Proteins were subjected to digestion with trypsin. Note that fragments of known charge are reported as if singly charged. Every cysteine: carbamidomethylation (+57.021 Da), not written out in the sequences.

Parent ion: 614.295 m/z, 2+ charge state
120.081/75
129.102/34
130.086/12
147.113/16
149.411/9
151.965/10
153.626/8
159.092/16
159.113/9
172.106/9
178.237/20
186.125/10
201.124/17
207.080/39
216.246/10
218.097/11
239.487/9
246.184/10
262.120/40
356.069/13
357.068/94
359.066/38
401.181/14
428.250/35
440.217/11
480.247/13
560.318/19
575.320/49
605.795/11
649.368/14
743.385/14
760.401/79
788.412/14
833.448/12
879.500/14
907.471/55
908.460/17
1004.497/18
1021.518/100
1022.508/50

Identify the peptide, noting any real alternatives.
KGELFGQFNMG (99%)

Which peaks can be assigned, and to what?
ion	m/z
y2	207.080
b2	186.125
b4	428.250
b5	575.320
b7	760.401
b8	907.471
b9	1021.518
b9-17	1004.497
FN internal	262.120
immonium F	120.081

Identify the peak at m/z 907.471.
You are looking at b8 at m/z 907.471, which corresponds to the first 8 residues (KGELFGQF), charge 1+.

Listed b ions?
b2, b4, b5, b7, b8 and b9.

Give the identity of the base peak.
m/z 1021.518 is assigned as b9, that is, the first 9 residues (KGELFGQFN), charge 1+.